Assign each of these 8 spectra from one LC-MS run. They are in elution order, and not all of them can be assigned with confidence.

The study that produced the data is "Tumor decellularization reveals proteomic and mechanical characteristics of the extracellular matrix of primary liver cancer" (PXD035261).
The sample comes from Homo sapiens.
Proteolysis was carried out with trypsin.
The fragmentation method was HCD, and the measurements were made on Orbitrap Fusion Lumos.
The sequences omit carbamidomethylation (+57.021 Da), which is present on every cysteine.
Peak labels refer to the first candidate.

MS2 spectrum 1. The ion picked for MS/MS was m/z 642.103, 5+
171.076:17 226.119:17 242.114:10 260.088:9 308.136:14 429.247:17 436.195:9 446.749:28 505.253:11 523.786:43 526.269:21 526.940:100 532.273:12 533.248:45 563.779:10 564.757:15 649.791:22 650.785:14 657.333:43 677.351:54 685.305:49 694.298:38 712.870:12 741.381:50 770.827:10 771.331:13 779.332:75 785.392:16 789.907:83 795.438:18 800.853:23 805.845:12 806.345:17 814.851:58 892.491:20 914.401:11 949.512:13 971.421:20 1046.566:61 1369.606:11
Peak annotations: nothing assigned
Best match: not identified

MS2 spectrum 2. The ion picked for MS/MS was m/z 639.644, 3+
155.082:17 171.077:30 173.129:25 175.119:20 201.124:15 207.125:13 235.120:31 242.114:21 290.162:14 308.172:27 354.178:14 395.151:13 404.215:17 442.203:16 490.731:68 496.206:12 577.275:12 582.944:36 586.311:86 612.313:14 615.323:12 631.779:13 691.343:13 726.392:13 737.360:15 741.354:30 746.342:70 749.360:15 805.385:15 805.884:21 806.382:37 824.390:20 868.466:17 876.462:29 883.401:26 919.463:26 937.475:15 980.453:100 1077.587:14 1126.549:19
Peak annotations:
ion	m/z
y1	175.119
y5	586.311
y6	746.342
y7	883.401
y7 2+	442.203
y8	980.453
y8 2+	490.731
y14 2+	805.385
y15 3+	582.944
b3	308.172
b7	737.360
b8	824.390
b9	937.475
b3-H2O	290.162
b8-H2O	806.382
b9-H2O	919.463
b14-H2O 2+	741.354
internal-SI-CO	173.129
internal-SI	201.124
internal-PH-CO	207.125
internal-PH	235.120
internal-PHC	395.151
y14 2+ iso1	805.884
Best match: AVHSQDVSIPHCPAGWR
Confidence: 99%
Cleavage: one end was not made by the enzyme

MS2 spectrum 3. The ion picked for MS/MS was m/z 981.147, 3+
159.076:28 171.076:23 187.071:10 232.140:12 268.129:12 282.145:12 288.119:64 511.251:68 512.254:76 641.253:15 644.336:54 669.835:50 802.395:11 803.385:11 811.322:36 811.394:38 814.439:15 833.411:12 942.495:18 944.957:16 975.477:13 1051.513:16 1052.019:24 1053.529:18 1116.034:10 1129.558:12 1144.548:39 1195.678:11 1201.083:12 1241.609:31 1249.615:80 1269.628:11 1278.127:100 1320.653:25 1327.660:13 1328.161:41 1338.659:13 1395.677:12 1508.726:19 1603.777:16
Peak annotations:
ion	m/z
y2	232.140
y6	644.336
y8	814.439
y9	942.495
y12	1241.609
y13	1338.659
y13 2+	669.835
y14	1395.677
y15	1508.726
y16 2+	811.394
y19 2+	944.957
y21 2+	1051.513
y22 2+	1116.034
y23 2+	1144.548
y24 2+	1201.083
y25 2+	1249.615
y26 2+	1278.127
y27 2+	1327.660
b2	159.076
b3	288.119
b11	1053.529
b14	1320.653
b17	1603.777
b17 2+	802.395
y26-NH3 2+	1269.628
p-NH3 3+	975.477
internal-P[Oxidation]G	171.076
internal-GE	187.071
internal-GPP[Oxidation]	268.129
y21 2+ iso1	1052.019
Best match: TGEVGPLGERGPP[Oxidation]GP[Oxidation]P[Oxidation]GPP[Oxidation]GEQGLP[Oxidation]GLEGR
Confidence: 65%
Other possibilities: something else (35%)

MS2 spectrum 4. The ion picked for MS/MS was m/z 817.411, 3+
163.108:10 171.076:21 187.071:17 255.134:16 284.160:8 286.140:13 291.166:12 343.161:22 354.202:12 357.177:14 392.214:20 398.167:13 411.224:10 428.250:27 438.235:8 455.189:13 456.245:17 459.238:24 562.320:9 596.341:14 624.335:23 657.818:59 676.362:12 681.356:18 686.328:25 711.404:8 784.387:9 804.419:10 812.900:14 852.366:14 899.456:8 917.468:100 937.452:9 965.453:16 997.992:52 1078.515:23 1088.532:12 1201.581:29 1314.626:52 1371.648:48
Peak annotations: nothing assigned
Best match: unassigned

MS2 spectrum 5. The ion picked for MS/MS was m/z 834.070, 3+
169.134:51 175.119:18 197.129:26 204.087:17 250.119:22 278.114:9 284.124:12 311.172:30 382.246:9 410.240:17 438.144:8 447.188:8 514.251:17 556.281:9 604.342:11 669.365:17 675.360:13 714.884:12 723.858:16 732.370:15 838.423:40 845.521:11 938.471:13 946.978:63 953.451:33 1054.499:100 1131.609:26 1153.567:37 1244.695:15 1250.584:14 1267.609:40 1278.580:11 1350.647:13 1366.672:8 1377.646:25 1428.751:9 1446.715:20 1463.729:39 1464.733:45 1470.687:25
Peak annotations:
ion	m/z
y1	175.119
y5	604.342
y7	845.521
y10	1131.609
y11	1244.695
y16 2+	946.978
b2	278.114
b3	438.144
y16-NH3 2+	938.471
a2	250.119
Best match: NYCGLP[Oxidation]GEYWLGNDKISQLTR
Confidence: 35%
Other possibilities: something else (65%)

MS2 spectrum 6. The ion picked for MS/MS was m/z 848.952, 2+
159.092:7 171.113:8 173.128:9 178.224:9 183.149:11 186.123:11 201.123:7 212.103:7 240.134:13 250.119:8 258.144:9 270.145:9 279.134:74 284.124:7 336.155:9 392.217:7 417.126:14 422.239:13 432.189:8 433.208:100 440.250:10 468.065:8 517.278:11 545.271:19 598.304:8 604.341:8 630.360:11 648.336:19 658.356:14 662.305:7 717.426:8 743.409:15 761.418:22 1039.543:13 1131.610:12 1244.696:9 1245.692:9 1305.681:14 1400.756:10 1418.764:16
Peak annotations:
ion	m/z
y2	279.134
y3	392.217
y9	1039.543
b6	545.271
b7	658.356
b13	1305.681
b14	1418.764
y7-H2O	761.418
b14-H2O	1400.756
a2	183.149
a6	517.278
a7	630.360
internal-PGG	212.103
internal-PGGYG	432.189
internal-PYTTGK	648.336
Best match: LPGGYGLPYTTGKLPY
Confidence: 80%
Other possibilities: something else (20%)

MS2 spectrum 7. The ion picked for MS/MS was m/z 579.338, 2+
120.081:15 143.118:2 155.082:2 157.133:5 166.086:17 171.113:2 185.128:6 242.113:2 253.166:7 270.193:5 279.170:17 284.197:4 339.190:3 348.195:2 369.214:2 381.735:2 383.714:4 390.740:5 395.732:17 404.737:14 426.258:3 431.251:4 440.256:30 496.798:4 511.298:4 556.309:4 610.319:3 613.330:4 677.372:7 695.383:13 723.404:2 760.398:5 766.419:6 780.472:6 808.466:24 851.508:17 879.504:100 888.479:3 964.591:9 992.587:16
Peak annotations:
ion	m/z
y1	166.086
y2	279.170
y9	888.479
b2	270.193
b5	511.298
b7	695.383
b7 2+	348.195
b8	808.466
b8 2+	404.737
b9	879.504
b9 2+	440.256
b10	992.587
b10 2+	496.798
b2-NH3	253.166
b7-H2O	677.372
b7-H2O 2+	339.190
b8-H2O 2+	395.732
b9-H2O 2+	431.251
a8	780.472
a9	851.508
a10	964.591
internal-PG	155.082
internal-LA-CO	157.133
internal-LA	185.128
internal-PGS	242.113
internal-PSLA	369.214
imm(F)	120.081
Best match: LRPGSPSLALF
Confidence: 99%
Cleavage: one end was not made by the enzyme

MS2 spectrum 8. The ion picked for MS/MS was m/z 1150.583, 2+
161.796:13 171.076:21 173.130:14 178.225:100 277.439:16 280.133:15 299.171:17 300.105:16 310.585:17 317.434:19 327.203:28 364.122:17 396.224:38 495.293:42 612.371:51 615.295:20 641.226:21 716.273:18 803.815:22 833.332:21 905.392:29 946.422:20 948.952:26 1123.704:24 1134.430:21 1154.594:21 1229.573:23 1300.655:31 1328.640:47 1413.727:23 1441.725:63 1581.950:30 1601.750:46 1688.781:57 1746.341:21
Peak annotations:
ion	m/z
y6	612.371
b8	905.392
b11	1229.573
b11 2+	615.295
b12	1328.640
b13	1441.725
b14	1601.750
b15	1688.781
y3-H2O	327.203
a13	1413.727
internal-GIQ	299.171
internal-PGIQ	396.224
internal-PGIQV	495.293
Best match: SDTQRDTTPLNVLCSPGIQVV
Confidence: 90%
Cleavage: one end was not made by the enzyme